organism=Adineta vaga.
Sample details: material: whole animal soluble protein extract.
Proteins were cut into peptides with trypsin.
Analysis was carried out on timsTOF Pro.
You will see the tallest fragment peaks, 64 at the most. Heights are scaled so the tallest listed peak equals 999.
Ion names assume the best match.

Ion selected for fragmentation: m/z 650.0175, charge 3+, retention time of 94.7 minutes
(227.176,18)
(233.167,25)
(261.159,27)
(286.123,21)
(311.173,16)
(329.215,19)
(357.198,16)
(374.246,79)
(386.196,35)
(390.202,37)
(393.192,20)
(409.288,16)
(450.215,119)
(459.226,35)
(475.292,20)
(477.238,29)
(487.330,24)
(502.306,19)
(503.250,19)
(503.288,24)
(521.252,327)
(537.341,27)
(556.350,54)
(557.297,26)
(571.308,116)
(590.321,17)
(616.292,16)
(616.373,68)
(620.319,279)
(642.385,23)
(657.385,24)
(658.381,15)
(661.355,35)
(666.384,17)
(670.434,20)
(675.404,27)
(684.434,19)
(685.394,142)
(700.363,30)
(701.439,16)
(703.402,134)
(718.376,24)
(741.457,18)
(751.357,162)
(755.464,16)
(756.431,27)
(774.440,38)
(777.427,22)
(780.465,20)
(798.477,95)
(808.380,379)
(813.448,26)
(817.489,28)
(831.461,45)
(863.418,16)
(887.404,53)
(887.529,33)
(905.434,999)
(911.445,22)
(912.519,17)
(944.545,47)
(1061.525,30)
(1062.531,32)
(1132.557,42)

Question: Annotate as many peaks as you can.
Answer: 227.18 [b2] | 233.17 [IF-CO internal] | 261.16 [IF internal] | 286.12 [PGM internal] | 311.17 [GVPG internal] | 374.25 [b3] | 390.20 [FLE internal] | 393.19 [y3] | 450.22 [y4] | 477.24 [FLES internal] | 487.33 [b4] | 503.29 [IFLE internal] | 521.25 [y5] | 616.37 [b5] | 620.32 [y6] | 675.40 [a6] | 685.39 [b6-H2O] | 703.40 [b6] | 751.36 [y7] | 798.48 [b7-H2O] | 808.38 [y8] | 887.53 [b8] | 905.43 [y9] | 944.55 [b9] | 1061.53 [y11] | 1062.53 [y11 M+1] | 1132.56 [y12]

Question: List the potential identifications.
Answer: IIFLESIAGVPGMVAGMSR 99%

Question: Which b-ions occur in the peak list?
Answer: b2, b3, b4, b5, b6, b8 and b9.

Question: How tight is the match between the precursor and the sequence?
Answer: With a calculated m/z of 650.0180, the error comes to -0.8 ppm.